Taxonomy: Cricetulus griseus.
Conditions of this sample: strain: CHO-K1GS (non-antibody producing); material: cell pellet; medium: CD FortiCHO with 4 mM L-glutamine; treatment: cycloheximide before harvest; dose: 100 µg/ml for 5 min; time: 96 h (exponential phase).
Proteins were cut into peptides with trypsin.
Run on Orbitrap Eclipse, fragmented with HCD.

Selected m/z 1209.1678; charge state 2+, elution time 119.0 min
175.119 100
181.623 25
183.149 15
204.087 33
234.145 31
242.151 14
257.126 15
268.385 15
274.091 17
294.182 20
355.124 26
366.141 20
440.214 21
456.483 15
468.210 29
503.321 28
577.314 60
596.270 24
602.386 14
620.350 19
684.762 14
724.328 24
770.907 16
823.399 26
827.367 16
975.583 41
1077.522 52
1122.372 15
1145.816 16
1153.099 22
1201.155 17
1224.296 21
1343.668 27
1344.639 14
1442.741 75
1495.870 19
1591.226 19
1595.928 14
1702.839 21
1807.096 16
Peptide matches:
1. [Gln->pyro-Glu]-QDQIQQVVNHGLVPYLVGVLSK - high
Modifications: cyclisation to pyroglutamate on the N-terminus
Formula: C110H177N29O32
Theoretical neutral mass: 2416.3114 Da
Share of listed intensity explained: 40%
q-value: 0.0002
Measured neutral mass: 2416.321 Da
Order not shown by the fragments: Q1-Q3, N9-L12, P14-Y15, G18-L20, S21-K22
Marked peaks:
mz,ion
234.145,y2
503.321,y5
602.386,y6
975.583,y9
1495.870,y14
355.124,b3
468.210,b4
596.270,b5
724.328,b6
823.399,b7
1343.668,b12
1442.741,b13
1702.839,b15
440.214,a4